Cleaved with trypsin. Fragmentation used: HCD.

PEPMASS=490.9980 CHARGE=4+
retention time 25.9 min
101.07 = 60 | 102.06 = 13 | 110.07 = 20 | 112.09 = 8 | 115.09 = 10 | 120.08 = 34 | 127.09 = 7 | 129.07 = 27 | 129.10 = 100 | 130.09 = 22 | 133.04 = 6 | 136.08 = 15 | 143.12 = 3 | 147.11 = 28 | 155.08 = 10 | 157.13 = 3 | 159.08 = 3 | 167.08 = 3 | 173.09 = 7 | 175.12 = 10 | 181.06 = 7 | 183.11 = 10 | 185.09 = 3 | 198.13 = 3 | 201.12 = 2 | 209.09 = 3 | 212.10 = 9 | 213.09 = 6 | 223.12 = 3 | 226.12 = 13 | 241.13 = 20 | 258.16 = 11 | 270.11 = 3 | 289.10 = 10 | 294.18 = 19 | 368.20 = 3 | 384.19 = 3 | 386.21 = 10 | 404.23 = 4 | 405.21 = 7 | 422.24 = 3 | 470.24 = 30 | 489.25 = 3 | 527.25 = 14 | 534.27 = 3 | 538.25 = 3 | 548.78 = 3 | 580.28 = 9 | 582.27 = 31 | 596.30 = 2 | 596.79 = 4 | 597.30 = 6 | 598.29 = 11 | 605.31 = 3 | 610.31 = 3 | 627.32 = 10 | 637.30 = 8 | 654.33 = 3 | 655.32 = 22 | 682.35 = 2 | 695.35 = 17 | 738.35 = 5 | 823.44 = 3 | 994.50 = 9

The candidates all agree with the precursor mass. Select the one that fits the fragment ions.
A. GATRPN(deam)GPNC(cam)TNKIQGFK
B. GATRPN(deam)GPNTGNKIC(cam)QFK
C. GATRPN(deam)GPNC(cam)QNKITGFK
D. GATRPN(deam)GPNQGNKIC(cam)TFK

Answer: B

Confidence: 99%
Fragment annotation: a2 = 101.07, R-NH3 immonium = 112.09, F immonium = 120.08, internal GP-CO = 127.09, b2 = 129.07, y1-H2O = 129.10, y1-NH3 = 130.09, C(cam) immonium = 133.04, y1 = 147.11, internal GP = 155.08, internal TG = 159.08, internal AT = 173.09, internal PN(deam)-CO = 185.09, b3-H2O = 212.10, internal PN(deam) = 213.09, internal TR = 258.16, internal PN(deam)G = 270.11, internal C(cam)Q = 289.10, y2 = 294.18, b4-H2O = 368.20, b4 = 386.21, y3-H2O = 404.23, y3-NH3 = 405.21, y3 = 422.24, internal TRPN(deam) = 470.24, y8-NH3^2 = 489.25, b6-H2O = 580.28, y4 = 582.27, y10-H2O^2 = 596.30, y10-NH3^2 = 596.79, b6 = 598.29, y10^2 = 605.31, a7 = 627.32, b7-H2O = 637.30, p^3 = 654.33, b7 = 655.32, y12^2 = 682.35, y5 = 695.35, y6 = 823.44, y8 = 994.50